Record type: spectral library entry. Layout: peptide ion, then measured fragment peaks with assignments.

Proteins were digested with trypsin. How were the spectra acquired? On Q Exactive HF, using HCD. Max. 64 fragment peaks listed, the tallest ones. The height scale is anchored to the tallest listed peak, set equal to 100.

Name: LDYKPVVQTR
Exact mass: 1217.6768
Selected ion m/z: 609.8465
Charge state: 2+
355.069 100
699.414 59 "y6"
129.102 35
136.076 16 "imm(Y)"
221.084 16
285.009 14
299.061 13
239.094 9
281.051 9
292.165 9
415.036 8
175.119 7 "y1"
400.984 6
251.102 6
149.045 5
229.118 5 "b2"
426.246 5
234.144 5
147.113 4
185.164 4
201.124 4 "a2"
418.995 4
354.658 4
263.102 3
350.211 3 "y6++"
295.184 3
827.510 3 "y7"
130.087 3
294.182 3
185.129 3
266.998 3
414.259 3 "y7++"
173.129 2
315.129 2
410.212 2
489.054 2
157.133 2
344.977 2
682.393 2 "y6-NH3"
120.080 2
495.793 2 "y8++"
702.373 2
591.299 2
213.160 2
503.296 2 "y4"
235.107 2
1005.507 2
197.128 2
602.360 2 "y5"
231.109 2
404.224 2 "y3"
392.182 2 "b3"
990.591 2
633.359 1
922.403 1
518.249 1
347.229 1
592.286 1
200.103 1
701.396 1
373.079 1
905.384 1
371.101 1
187.107 1
$$$$
Estimated probability: 99%

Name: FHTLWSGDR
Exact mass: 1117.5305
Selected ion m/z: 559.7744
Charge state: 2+
233.131 100
285.135 86 "b2"
857.484 83
175.119 68 "y1"
744.400 65
834.410 64 "y7"
673.364 60
129.102 50
602.326 48
169.134 41
631.316 37
261.127 35
790.458 35
717.333 35
374.210 34
201.123 33
892.492 32
874.476 32
477.233 30 "y8-H2O++"
300.171 28
620.275 27 "y5"
733.368 27 "y6"
515.293 26
143.118 25
130.086 25
120.081 23 "imm(F)"
502.272 23
359.208 23
136.076 23
229.117 20
147.113 20
395.729 19
816.397 19 "y7-H2O"
260.196 19
272.173 18
268.109 17
663.344 17
704.407 17
166.061 17
257.138 16 "a2"
773.439 16
386.178 16 "b3"
270.180 16
141.102 16
197.129 15
850.466 15
980.550 15
342.177 15
791.448 15
171.113 14
864.491 14
550.767 13 "prec-H2O++"
894.484 13
199.180 12
516.305 12
196.144 12
395.232 11
789.445 11
786.444 11
214.449 11
693.398 11
893.484 11
615.359 11
173.128 10
$$$$
Estimated probability: 98%

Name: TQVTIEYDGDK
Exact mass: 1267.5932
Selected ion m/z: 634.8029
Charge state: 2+
129.102 100 "y1-H2O"
230.113 82 "b2"
1039.498 46 "y9"
940.432 44 "y8"
136.076 43 "imm(Y)"
147.112 27 "y1"
175.119 26
242.150 25
1038.525 24
130.086 24 "y1-NH3"
195.076 22
941.423 21
625.820 20
319.161 19 "y3"
1010.506 18
310.178 17
294.182 17
571.355 17
1139.553 16
726.293 14 "y6"
341.219 14
900.468 13
597.252 13 "y5"
120.081 12
859.402 11
240.134 11
185.166 10
839.381 10 "y7"
212.105 9 "b2-H2O"
204.135 9
258.145 9
993.511 9
215.279 9
958.476 9
143.118 9
288.204 8
1021.494 8 "y9-H2O"
187.107 8
434.187 8 "y4"
393.251 8
573.311 8
201.124 8
840.356 8
188.092 7
187.144 7
215.140 7
583.257 7
626.813 7
760.419 7
875.465 7
841.398 7
1009.525 6
361.123 6
212.140 6
572.303 6
310.141 6
1138.539 6
1056.555 5
230.150 5
575.295 5
616.299 5
614.783 5
292.167 5
151.619 5
$$$$
Estimated probability: 99%